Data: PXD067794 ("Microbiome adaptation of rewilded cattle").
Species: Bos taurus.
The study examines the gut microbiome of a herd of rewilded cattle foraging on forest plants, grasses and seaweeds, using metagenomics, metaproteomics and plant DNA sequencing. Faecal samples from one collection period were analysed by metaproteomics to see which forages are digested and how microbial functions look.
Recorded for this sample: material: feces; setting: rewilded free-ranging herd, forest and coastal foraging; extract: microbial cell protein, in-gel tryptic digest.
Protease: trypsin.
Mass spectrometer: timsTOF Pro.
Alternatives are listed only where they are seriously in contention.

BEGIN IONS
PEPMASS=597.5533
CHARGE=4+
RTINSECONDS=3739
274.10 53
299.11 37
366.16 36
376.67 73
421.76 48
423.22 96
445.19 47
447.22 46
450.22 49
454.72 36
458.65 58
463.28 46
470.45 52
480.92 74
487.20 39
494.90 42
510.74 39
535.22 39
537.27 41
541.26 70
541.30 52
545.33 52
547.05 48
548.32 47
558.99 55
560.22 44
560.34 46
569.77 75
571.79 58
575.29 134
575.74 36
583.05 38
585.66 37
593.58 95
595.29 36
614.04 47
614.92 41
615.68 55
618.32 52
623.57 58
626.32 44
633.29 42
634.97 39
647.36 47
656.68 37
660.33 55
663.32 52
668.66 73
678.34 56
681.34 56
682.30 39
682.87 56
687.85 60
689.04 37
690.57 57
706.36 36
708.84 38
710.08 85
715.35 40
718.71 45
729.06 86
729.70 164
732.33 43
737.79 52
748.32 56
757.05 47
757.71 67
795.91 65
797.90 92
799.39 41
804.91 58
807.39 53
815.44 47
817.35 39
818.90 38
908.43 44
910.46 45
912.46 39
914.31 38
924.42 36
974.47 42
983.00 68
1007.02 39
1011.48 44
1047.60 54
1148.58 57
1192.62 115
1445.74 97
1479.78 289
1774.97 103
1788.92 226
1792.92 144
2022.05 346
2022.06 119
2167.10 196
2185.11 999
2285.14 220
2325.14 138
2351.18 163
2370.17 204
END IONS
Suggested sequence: TTYGKDLEEVLKSELSGNFEK
Probability: 90%
PTMs: none
Formula: C105H167N25O38
Cleavages seen: 7 of 20
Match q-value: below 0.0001
Observed mass: 2386.184 Da
Fragment ions: {"2185.11": "y19", "2022.05": "y18", "1479.78": "y13", "2167.10": "y19-18", "423.22": "y3", "983.00": "b18^2", "795.91": "y14-18^2", "804.91": "y14^2", "663.32": "y6-18", "910.46": "y16-17^2", "626.32": "y11^2", "908.43": "b8", "974.47": "b18-17^2", "537.27": "y4", "510.74": "b9-17^2", "366.16": "b3", "454.72": "b8^2"}